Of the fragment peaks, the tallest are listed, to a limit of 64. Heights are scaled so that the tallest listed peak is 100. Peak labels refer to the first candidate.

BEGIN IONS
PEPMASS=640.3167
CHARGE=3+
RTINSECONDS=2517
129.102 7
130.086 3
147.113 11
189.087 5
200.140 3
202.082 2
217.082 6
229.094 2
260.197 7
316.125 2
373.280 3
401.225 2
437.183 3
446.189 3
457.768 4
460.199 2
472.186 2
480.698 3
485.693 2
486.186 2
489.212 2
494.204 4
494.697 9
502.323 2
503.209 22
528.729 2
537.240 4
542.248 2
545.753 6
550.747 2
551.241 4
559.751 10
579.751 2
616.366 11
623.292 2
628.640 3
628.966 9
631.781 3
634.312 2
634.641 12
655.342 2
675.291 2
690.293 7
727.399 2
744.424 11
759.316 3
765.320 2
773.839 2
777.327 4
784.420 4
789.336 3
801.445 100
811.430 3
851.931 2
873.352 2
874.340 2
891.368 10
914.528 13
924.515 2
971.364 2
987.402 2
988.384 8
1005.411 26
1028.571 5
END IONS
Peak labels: 801.445 -> y7, 1005.411 -> b9, 503.209 -> b9(2+), 914.528 -> y8, 634.641 -> prec-17(3+), 147.113 -> y1, 744.424 -> y6, 616.366 -> y5, 891.368 -> b8, 559.751 -> b10(2+), 494.697 -> b9-17(2+), 988.384 -> b9-17, 690.293 -> b6, 129.102 -> y1-18, 260.197 -> y2, 217.082 -> b2, 189.087 -> a2, 1028.571 -> y9, 551.241 -> b10-17(2+), 457.768 -> y8(2+), 784.420 -> y7-17, 777.327 -> b7, 494.204 -> b9-18(2+), 373.280 -> y3, 446.189 -> b8(2+), 130.086 -> y1-17, 437.183 -> b8-18(2+), 759.316 -> b7-18, 502.323 -> y4, 727.399 -> y6-17, 765.320 -> b14-17(2+), 579.751 -> b11-17(2+), 550.747 -> b10-18(2+), 874.340 -> b8-17, 229.094 -> int NN, 202.082 -> int SN, 316.125 -> int SNN, 634.312 -> prec-18(3+), 401.225 -> y7(2+), 773.839 -> b14(2+), 873.352 -> b8-18, 851.931 -> y15(2+), 987.402 -> b9-18, 460.199 -> b4
Candidate: SEKDTESNNLGQNELLK - high
Chemical formula: C78H131N23O33; Precursor error: +0.2 ppm; Share of listed intensity explained: 86%; Protein: Pre-mRNA-processing factor 17 (prp17, O43071); Location: 184-200; Species: Schizosaccharomyces pombe

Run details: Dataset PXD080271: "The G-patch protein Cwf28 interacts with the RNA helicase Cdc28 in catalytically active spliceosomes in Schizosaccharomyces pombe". Sample from Schizosaccharomyces pombe. Sample details: strain: h- cwf28-TAP::KanMX4; genotype: Cwf28 C-terminally TAP-tagged; material: tandem affinity purification eluate from cells; treatment: bait: Cwf28-TAP; medium: YE + 5S, 32 °C; extract: tandem affinity purification, tryptic digest. Proteins were subjected to digestion with trypsin. Tandem mass spectra were obtained on LTQ Orbitrap Elite by means of HCD fragmentation.